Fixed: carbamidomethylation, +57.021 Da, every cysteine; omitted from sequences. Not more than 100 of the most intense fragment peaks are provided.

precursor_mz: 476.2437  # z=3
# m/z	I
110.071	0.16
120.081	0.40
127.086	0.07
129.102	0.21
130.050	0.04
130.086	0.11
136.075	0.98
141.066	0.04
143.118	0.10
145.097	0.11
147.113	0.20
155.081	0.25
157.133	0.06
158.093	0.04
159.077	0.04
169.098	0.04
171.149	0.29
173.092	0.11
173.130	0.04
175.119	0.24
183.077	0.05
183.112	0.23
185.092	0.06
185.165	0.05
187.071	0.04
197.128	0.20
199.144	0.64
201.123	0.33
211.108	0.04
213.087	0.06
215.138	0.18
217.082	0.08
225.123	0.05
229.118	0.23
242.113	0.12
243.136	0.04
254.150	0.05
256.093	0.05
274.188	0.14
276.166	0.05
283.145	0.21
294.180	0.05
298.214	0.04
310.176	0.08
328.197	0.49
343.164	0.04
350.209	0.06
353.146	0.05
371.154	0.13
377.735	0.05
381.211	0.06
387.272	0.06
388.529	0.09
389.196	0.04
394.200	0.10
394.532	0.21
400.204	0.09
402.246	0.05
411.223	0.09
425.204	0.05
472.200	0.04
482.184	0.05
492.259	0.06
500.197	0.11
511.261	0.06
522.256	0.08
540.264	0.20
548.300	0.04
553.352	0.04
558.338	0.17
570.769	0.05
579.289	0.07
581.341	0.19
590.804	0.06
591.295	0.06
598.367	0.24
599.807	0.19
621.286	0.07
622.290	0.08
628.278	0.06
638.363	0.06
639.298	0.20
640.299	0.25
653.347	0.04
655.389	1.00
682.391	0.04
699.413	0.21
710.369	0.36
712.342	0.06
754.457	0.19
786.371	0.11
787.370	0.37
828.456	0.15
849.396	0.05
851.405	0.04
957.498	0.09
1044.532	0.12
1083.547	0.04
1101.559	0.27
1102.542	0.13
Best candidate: LDPGSEETQT[Dehydrated]LVR, probability 0.85
Mods: dehydration on T10
Precursor error: -0.5 ppm
Share of listed intensity explained: 23%
Cleavages seen: 10 of 12
Observed mass: 1425.709 Da
Stretches of unproven order: L1-D2, Q9-T10
Marked peaks: y1 at 175.119, y2 at 274.188, y3 at 387.272, y5 at 598.367, y6 at 699.413, y6++ at 350.209, y7 at 828.456, y8 at 957.498, y9 at 1044.532, y10 at 1101.559, y11++ at 599.807, y11+++ at 400.204, b2 at 229.118, y1-NH3 at 158.093, y5-NH3 at 581.341, y6-NH3 at 682.391, y10-H2O at 1083.547, y11-H2O++ at 590.804, y11-NH3++ at 591.295, b2-H2O at 211.108, a2 at 201.123, internal-PGS at 242.113, internal-PGSE at 371.154, internal-PGSEE at 500.197

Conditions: The study covers Homo sapiens and Mus musculus. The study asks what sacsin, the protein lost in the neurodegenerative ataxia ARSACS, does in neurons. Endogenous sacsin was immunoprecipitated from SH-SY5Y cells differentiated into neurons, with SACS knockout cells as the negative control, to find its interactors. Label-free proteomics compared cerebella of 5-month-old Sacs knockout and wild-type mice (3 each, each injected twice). Sample details: strain: C57BL/6; material: cerebellum; genotype: wild type; extract: whole tissue lysate (8 M urea); method: Orbitrap Exploris 480. Protease used: trypsin. The technique used to fragment the peptides was HCD.